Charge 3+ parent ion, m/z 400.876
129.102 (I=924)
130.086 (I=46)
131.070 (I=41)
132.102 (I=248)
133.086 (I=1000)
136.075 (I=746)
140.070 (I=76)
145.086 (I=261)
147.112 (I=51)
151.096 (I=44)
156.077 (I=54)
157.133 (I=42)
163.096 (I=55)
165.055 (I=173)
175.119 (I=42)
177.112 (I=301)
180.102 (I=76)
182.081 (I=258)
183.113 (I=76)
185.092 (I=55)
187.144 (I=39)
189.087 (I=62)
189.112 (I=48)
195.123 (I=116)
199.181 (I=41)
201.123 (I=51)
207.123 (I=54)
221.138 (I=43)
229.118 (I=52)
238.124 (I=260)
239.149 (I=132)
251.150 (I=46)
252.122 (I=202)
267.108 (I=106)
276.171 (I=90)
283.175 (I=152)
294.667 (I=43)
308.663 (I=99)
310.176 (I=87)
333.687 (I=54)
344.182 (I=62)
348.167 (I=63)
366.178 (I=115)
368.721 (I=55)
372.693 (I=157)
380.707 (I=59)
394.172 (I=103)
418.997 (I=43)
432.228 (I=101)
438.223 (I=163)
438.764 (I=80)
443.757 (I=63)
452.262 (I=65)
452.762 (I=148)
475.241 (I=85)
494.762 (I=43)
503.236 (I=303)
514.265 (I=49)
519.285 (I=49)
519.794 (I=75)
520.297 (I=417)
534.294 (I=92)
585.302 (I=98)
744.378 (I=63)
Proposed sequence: HEVHLAGFKY, probability 0.99
Molecular formula: C57H81N15O14
Monoisotopic mass: 1199.6087 Da
Bond coverage: 8 of 9
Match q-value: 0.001
Protein match: Type 2 lactosamine alpha-2,3-sialyltransferase (ST3GAL6, Q9Y274)
Position in protein: 272-281
Organism: Homo sapiens
Observed mass: 1199.606 Da
Order not fixed by the main ion series: H1-E2
Identified fragments: 136.075 is Y immonium, 182.081 is y1, 252.122 is b4²⁺, 267.108 is b2, 308.663 is b5²⁺, 310.176 is y2, 344.182 is b6²⁺, 348.167 is b3-H2O, 366.178 is b3, 372.693 is b7²⁺, 475.241 is a4, 503.236 is b4, 514.265 is y4, 585.302 is y5, 744.378 is b7

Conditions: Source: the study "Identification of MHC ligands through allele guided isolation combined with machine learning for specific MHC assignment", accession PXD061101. In terms of species, the sample is from Homo sapiens. W6/32 immunoprecipitation of MHC class I from CHAPS lysates, TFA elution, split onto C18 Sep-Pak with 5/20/35/50% ACN or sequential elution, C18 desalting; nanoLC (EASY-nLC 1200, C18-AQ, 44 min) on Orbitrap Exploris 480 / Q Exactive, DDA. The sample: strain: LP-1; material: cell line MHC class I immunopeptides; extract: 20% acetonitrile C18 elution. The peptides under study were measured in the absence of a protease digestion step. Acquired with HCD fragmentation.